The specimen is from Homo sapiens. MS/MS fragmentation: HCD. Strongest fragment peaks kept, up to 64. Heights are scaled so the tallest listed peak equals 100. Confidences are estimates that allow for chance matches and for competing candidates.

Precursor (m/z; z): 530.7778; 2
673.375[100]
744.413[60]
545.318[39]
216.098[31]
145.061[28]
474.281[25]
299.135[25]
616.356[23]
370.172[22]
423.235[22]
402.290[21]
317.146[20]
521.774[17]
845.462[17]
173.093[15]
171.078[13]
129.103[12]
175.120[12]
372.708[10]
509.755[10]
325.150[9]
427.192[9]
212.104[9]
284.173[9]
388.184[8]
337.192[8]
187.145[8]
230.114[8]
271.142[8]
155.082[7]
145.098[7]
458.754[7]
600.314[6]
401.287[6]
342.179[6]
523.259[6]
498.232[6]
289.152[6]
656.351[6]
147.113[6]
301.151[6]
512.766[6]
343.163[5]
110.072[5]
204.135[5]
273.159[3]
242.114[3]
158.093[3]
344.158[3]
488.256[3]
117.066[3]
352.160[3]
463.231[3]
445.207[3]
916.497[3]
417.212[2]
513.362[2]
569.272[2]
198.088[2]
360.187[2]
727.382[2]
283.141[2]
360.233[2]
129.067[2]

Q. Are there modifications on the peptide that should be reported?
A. No modifications to list.

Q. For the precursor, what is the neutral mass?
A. A neutral mass of 1059.541 Da follows from (m/z − 1.00728) × 2.

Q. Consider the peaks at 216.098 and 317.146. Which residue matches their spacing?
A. Taking the difference yields 101.048, in agreement with threonine (T), residue mass 101.048.

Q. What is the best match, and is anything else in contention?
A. SGATAGAAGGRGK, 99%

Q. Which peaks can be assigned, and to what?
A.
673.375 y8+
744.413 y9+
545.318 y6+
216.098 b3+
145.061 b2+
474.281 y5+
299.135 b4-H2O+
616.356 y7+
370.172 b5-H2O+
423.235 y10++
317.146 b4+
521.774 precursor-H2O++
845.462 y10+
173.093 internal-AT
129.103 y1-H2O+
372.708 y9++
427.192 b6-H2O+
212.104 internal-GAT-H2O
388.184 b5+
337.192 y8++
230.114 internal-GAT
271.142 internal-AGAA
155.082 internal-AT-H2O
145.098 internal-AT-CO
458.754 y11++
498.232 b7-H2O+
289.152 a4+
656.351 y8-NH3+
147.113 y1+
301.151 internal-GATA
204.135 y2+
273.159 y6++
117.066 a2+
445.207 b6+
916.497 y11+
417.212 a6+
569.272 b8-H2O+
198.088 b3-H2O+
360.187 a5+
727.382 y9-NH3+
360.233 y3+
129.067 internal-GA

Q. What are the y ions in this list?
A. y1, y2, y3, y5, y6, y7, y8, y9, y10 and y11.

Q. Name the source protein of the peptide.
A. T-complex protein 1 subunit delta (CCT4, P50991), residues 9 to 21.

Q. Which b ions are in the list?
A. b2, b3, b4, b5 and b6.

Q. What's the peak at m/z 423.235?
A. Identity of m/z 423.235: y10++ - the last 10 residues (TAGAAGGRGK), charge 2+.